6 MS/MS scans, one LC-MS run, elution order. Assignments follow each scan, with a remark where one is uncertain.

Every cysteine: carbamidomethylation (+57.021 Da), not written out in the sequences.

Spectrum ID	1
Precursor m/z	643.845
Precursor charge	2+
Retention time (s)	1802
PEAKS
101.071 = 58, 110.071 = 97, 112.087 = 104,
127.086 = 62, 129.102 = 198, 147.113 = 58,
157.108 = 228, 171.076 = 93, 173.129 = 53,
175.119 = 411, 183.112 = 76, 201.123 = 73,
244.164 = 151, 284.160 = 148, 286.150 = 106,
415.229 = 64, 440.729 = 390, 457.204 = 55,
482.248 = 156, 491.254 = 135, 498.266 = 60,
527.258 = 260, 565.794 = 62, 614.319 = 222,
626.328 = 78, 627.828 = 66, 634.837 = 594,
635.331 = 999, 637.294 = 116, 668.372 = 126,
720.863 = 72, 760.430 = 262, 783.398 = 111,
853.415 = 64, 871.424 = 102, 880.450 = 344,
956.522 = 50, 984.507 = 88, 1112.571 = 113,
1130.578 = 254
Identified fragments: [(101.071, "Imm-Q"), (112.087, "Imm-R-NH3"), (157.108, "y1-H2O"), (173.129, "internal-SI-CO"), (175.119, "y1"), (183.112, "internal-SI-H2O"), (201.123, "internal-SI"), (286.150, "y2-NH3"), (527.258, "b5"), (565.794, "y11++"), (626.328, "b6"), (634.837, "p-H2O++"), (635.331, "p-NH3++"), (760.430, "y7"), (853.415, "b9-H2O"), (871.424, "b9"), (984.507, "b10"), (1112.571, "b11"), (1130.578, "y11")]
Top hit: RPASN(deam)VSASIQR (0.99)
PTMs: deamidation on N5
Elemental formula: C52H91N19O19
Backbone bonds with an ion: 6 of 11
Protein's organism: Homo sapiens

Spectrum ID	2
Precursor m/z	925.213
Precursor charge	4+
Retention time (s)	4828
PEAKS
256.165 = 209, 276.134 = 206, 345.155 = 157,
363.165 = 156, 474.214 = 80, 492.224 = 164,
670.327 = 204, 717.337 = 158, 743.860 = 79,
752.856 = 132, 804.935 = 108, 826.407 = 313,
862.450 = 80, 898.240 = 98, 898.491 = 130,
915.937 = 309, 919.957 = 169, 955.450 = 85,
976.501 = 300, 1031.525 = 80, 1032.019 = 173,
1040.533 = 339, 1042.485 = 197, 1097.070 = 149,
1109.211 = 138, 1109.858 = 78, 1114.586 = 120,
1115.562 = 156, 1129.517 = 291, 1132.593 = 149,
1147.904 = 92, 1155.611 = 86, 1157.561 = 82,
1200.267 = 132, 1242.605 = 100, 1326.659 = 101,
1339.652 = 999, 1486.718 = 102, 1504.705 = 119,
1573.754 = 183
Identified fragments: [(256.165, "b3"), (717.337, "b13++"), (743.860, "b14-H2O++"), (752.856, "b14++"), (804.935, "y14++"), (862.450, "y15++"), (919.957, "y16++"), (976.501, "y17++"), (1031.525, "y18-H2O++"), (1032.019, "y18-NH3++"), (1040.533, "y18++"), (1097.070, "y19++"), (1132.593, "y20++"), (1147.904, "y30+++"), (1157.561, "b11"), (1504.705, "b14")]
Top hit: VGVVQYSHEGTFEAIQLDDERIDSLSSFKEAVK picked at isotope +1 (0.90)
PTMs: none
Elemental formula: C163H254N42O56
Backbone bonds with an ion: 9 of 32
Protein's organism: Homo sapiens

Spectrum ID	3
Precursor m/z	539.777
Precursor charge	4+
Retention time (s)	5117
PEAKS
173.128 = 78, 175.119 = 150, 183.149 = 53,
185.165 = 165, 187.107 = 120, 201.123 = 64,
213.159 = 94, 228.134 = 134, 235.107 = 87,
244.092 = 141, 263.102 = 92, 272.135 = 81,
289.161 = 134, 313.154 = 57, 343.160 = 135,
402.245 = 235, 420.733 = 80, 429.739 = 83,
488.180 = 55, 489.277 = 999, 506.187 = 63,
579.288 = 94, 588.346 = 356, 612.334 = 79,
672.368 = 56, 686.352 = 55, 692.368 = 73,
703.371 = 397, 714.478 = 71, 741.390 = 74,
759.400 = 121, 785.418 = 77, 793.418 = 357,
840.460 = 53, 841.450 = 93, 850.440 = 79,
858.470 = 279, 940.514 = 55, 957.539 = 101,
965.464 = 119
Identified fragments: [(173.128, "internal-SL-CO"), (175.119, "y1"), (187.107, "internal-SV"), (201.123, "internal-SL"), (228.134, "internal-VQ"), (235.107, "internal-DF-CO"), (244.092, "internal-QD"), (263.102, "internal-DF"), (272.135, "y2-NH3"), (289.161, "y2"), (343.160, "internal-VQD"), (402.245, "y3"), (489.277, "y4"), (506.187, "internal-QDFD"), (588.346, "y5"), (686.352, "y6-NH3"), (703.371, "y6"), (850.440, "y7"), (965.464, "y8")]
Top hit: (ac)-M(ox)KEFLASVVQDFDVSLNR (0.90)
PTMs: acetylation on the N-terminus and oxidation on M1
Elemental formula: C95H150N24O31S
Backbone bonds with an ion: 8 of 17
Protein's organism: Homo sapiens

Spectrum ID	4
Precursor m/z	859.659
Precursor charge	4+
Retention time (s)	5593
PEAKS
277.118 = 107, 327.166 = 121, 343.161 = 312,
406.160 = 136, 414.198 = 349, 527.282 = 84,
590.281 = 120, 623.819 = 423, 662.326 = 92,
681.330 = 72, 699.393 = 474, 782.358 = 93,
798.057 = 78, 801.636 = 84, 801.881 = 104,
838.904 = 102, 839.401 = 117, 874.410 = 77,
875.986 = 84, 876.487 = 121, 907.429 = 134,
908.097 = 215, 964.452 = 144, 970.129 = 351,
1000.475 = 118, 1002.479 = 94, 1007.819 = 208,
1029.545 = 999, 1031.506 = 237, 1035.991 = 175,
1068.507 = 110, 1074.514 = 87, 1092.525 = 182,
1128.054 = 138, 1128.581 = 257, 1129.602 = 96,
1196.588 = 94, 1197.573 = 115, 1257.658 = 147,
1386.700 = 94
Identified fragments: [(343.161, "b3"), (414.198, "b4"), (527.282, "b5"), (623.819, "y10++"), (681.330, "y11++"), (699.393, "y6"), (782.358, "y13++"), (798.057, "y20+++"), (838.904, "y14++"), (839.401, "y14++ iso1"), (907.429, "y15++"), (1000.475, "y16++"), (1035.991, "y17++"), (1074.514, "y27+++"), (1092.525, "y18++"), (1128.054, "y19++"), (1196.588, "y20++")]
Top hit: DVQALWTN(deam)DHALAWHLSDDFREDPVAWAR (0.90); or DVQALWTNDHALAWHLSDDFREDPVAWAR picked at isotope +1 (0.10)
PTMs: deamidation on N8
Elemental formula: C155H219N43O47
Backbone bonds with an ion: 15 of 28
Protein's organism: Homo sapiens

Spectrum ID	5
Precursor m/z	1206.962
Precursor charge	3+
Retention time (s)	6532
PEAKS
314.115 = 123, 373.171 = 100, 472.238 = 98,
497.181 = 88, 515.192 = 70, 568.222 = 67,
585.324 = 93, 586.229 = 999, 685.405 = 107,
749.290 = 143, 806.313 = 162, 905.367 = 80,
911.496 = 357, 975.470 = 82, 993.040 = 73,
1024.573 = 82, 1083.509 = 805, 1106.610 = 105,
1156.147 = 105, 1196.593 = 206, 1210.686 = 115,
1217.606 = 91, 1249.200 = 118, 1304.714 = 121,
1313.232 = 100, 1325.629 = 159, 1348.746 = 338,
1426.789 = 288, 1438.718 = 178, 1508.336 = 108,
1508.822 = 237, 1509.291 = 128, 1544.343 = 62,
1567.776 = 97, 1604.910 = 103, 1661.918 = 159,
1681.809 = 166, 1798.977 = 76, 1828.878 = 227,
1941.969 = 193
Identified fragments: [(515.192, "b5-NH3"), (586.229, "b6-NH3"), (685.405, "y6"), (749.290, "b7-NH3"), (806.313, "b8-NH3"), (911.496, "y8"), (993.040, "y19++"), (1024.573, "y9"), (1106.610, "y21++"), (1156.147, "y22++"), (1210.686, "y11"), (1249.200, "y24++"), (1304.714, "y25-NH3++"), (1313.232, "y25++"), (1348.746, "y26++"), (1426.789, "y28++"), (1508.336, "y29++"), (1604.910, "y15"), (1661.918, "y16"), (1798.977, "y17")]
Top hit: CVASNAYGVAQSVVNLSVHGPPTVSVLPEGPVWVK picked at isotope +1 (0.80); or CVASN(deam)AYGVAQSVVNLSVHGPPTVSVLPEGPVWVK (0.05)
Protein's organism: Homo sapiens

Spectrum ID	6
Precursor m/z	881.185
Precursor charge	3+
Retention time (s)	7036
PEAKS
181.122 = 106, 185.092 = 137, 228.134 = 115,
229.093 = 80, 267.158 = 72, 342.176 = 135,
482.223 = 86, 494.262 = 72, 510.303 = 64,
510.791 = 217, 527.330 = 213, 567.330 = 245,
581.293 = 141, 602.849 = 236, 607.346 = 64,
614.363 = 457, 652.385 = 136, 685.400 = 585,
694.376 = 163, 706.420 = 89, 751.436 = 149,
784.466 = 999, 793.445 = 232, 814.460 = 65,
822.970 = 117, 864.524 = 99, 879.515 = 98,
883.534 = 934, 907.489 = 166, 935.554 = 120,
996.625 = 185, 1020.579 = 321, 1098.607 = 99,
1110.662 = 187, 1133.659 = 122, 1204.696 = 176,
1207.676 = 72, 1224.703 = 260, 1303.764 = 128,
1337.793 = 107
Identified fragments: [(185.092, "b2"), (228.134, "internal-NI"), (229.093, "internal-NN"), (342.176, "internal-LNN"), (482.223, "b5"), (494.262, "internal-PPAEV"), (510.303, "y5-NH3"), (527.330, "y5"), (581.293, "b6"), (607.346, "internal-PPAEVL"), (614.363, "y6"), (685.400, "y7"), (694.376, "b7"), (784.466, "y8"), (793.445, "b8"), (883.534, "y9"), (907.489, "b9"), (996.625, "y10"), (1020.579, "b10"), (1110.662, "y11"), (1133.659, "b11"), (1204.696, "b12"), (1207.676, "y12-NH3"), (1224.703, "y12"), (1303.764, "b13"), (1337.793, "y13")]
Top hit: SPPAEVLVNIIAVLNNLVVASPIAAR picked at isotope +1 (0.90)
PTMs: none
Elemental formula: C120H206N32O34
Backbone bonds with an ion: 18 of 25
Protein's organism: Homo sapiens

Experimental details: The biological material was derived from Homo sapiens. Conditions of this sample: material: lung tissue; clinical group: lung adenocarcinoma tumor; method: nanoLC-MS/MS, Q Exactive Plus, data-dependent, label-free. Proteolytic enzyme: trypsin. Fragmentation = HCD.